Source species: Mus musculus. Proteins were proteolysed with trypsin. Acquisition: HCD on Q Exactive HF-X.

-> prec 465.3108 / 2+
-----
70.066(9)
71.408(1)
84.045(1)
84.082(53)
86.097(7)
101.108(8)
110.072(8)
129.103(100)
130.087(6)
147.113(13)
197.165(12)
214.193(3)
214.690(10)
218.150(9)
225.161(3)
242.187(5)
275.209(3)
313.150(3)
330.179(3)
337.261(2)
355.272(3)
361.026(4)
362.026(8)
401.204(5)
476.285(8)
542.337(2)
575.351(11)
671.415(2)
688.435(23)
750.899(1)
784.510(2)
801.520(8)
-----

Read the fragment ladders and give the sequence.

The 2+ precursor at m/z 465.3108 corresponds to a neutral mass of 928.607 Da.

y series, read from the C-terminus, starting from water plus a proton (19.018):
y1 147.113: +128.095 = K
y2 275.209: +128.096 = K
y4 476.285: +201.076 = maybe N + S; order not shown
y5 575.351: +99.066 = V
y6 688.435: +113.084 = L/I
y7 801.520: +113.085 = L/I
From the last y ion to the intact peptide (MH+): 128.09 = K

b-ion ladder, read starting at the N-terminus, from a single proton (1.007):
b2 242.187: +241.180 = maybe K + L/I; order not shown
b3 355.272: +113.085 = L/I

Sequence with mass gaps: KLLV[201.076]KK. Leu and Ile weigh the same, so both are written L.

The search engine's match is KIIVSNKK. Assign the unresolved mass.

- SN: calculated 201.075, observed 201.076
The peptide's calculated mass is 928.607 Da.

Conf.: confident, 99%
Annotation:
| m/z | ion |
|---|---|
| 84.082 | Imm-K-NH3 |
| 86.097 | Imm-L/I |
| 101.108 | a1 |
| 129.103 | y1-H2O |
| 130.087 | y1-NH3 |
| 147.113 | y1 |
| 214.193 | a2 |
| 225.161 | b2-NH3 |
| 242.187 | b2 |
| 275.209 | y2 |
| 330.179 | int(SNK) |
| 337.261 | b3-H2O |
| 355.272 | b3 |
| 476.285 | y4 |
| 575.351 | y5 |
| 671.415 | y6-NH3 |
| 688.435 | y6 |
| 801.520 | y7 |